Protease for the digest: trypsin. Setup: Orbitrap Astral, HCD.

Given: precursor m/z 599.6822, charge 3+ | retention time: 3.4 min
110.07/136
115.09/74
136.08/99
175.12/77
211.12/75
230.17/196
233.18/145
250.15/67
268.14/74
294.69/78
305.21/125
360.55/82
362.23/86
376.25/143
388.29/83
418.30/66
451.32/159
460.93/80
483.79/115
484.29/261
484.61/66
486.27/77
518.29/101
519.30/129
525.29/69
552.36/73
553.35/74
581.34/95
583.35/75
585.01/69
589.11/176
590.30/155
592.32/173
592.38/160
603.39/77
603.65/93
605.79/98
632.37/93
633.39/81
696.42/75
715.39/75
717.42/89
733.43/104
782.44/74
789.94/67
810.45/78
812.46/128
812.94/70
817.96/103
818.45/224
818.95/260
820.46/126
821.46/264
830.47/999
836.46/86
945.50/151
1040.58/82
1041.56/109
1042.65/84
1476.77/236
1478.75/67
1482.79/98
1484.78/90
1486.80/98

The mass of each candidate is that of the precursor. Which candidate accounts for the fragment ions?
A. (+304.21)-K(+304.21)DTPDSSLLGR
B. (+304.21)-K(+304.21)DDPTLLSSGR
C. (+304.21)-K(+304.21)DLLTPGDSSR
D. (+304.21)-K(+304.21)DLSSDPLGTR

Option B: (+304.21)-K(+304.21)DDPTLLSSGR.

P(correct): 0.99
Interpreted peaks:
175.12,y1
519.30,y5
632.37,y6
733.43,y7
830.47,y8
945.50,y9
484.29,b3^2
583.35,b5^2
696.42,b7^2
812.46,y8-H2O
305.21,tag ion